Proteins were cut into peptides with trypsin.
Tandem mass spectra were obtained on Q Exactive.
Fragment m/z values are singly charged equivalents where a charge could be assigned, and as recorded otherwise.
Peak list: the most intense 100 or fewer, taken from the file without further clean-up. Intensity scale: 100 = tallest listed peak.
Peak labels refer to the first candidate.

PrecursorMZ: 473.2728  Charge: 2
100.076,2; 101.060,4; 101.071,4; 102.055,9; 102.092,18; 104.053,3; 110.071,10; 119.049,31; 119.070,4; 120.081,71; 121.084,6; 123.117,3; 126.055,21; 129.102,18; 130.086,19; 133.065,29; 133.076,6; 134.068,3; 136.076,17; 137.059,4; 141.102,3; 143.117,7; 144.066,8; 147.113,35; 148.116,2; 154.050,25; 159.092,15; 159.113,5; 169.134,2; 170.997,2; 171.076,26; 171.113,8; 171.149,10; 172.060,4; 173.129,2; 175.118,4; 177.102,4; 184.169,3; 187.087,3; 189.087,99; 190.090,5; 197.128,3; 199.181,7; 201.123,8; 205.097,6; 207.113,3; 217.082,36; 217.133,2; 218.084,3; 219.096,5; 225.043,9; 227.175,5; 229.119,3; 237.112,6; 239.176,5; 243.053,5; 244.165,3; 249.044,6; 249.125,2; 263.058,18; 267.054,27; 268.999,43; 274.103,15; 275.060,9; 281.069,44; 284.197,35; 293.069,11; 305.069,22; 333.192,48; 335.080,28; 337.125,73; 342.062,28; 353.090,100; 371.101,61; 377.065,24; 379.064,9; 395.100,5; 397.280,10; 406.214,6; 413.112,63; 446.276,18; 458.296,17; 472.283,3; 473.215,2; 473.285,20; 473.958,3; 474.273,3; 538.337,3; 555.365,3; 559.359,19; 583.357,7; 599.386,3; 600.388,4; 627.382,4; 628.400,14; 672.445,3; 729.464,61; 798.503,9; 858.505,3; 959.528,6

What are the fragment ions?
- 147.113: y1
- 333.192: y2
- 446.276: y3
- 559.359: y4
- 672.445: y5
- 729.464: y6
- 858.505: y7
- 217.082: b2
- 274.103: b3
- 129.102: y1-H2O
- 130.086: y1-NH3
- 189.087: a2
- 284.197: int(GLL)
- 397.280: int(GLLL)
- 102.055: immonium E
- 159.092: immonium W
- 148.116: y1 isotope
- 190.090: a2 isotope
- 218.084: b2 isotope

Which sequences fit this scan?
#1 SEGLLLWK | confident

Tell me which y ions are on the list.
y1, y2, y3, y4, y5, y6 and y7.

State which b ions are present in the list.
b2 and b3.

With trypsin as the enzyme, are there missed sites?
It has none.

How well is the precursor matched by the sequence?
theoretical_mz=473.2738; error=-2.2 ppm.